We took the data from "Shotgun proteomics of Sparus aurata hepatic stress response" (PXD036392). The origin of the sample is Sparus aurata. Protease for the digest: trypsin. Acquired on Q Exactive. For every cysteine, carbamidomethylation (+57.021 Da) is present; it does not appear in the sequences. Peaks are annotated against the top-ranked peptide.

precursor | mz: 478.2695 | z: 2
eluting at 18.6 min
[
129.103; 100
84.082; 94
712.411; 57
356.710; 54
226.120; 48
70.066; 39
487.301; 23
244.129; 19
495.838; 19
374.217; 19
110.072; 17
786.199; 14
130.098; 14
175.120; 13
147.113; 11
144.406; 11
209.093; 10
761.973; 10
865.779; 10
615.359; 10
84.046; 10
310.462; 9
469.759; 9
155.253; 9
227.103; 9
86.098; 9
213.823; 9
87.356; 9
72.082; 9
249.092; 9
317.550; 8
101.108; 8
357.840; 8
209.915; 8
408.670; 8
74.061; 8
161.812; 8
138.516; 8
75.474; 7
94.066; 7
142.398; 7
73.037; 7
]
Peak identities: 70.066 is imm(P); 84.046 is imm(Q-NH3); 84.082 is imm(K-NH3); 86.098 is imm(L/I); 101.108 is a1; 175.120 is y1; 226.120 is b2-H2O; 227.103 is b2-NH3; 244.129 is b2; 356.710 is y6^2; 374.217 is y3; 469.759 is prec-NH3^2; 487.301 is y4; 615.359 is y5; 712.411 is y6
Peptide: KDPQLAQR (0.99)
Modifications: none
Theoretical neutral mass: 954.5247 Da
Error: -0.2 ppm
Bonds covered: 5 of 7
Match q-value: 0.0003
Residues the ladder does not order: K1-D2, A6-Q7